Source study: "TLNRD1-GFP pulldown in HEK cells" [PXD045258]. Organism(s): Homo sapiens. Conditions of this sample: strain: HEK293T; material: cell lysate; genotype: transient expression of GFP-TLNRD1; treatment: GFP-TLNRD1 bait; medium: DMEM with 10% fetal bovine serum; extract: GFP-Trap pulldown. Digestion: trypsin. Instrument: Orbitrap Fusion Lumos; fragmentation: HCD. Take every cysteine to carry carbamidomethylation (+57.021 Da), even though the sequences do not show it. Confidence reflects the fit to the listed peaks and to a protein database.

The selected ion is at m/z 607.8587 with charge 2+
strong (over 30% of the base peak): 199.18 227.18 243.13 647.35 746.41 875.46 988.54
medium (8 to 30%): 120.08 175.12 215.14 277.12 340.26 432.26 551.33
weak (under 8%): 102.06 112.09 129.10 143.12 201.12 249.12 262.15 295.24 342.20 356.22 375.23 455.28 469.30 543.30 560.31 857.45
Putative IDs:
1. LLLEVSQGLSR: 99%
Elemental formula: C53H95N15O17
Calculated monoisotopic mass: 1213.7030 Da
Error: -0.2 ppm
Matched intensity: 90%
Bond coverage: 9 of 10
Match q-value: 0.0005
Organism: Homo sapiens
Measured neutral mass: 1213.703 Da
Specificity: one end was not made by the enzyme
Order not shown by the fragments: none
Explained peaks: 102.06 = imm. E; 112.09 = imm. R-NH3; 175.12 = y1; 199.18 = a2; 201.12 = int LS; 215.14 = int LE-CO; 227.18 = b2; 243.13 = int LE; 262.15 = y2; 340.26 = b3; 342.20 = int LEV; 356.22 = int LLE; 375.23 = y3; 432.26 = y4; 455.28 = int LLEV; 469.30 = b4; 560.31 = y5; 647.35 = y6; 746.41 = y7; 857.45 = y8-H2O; 875.46 = y8; 988.54 = y9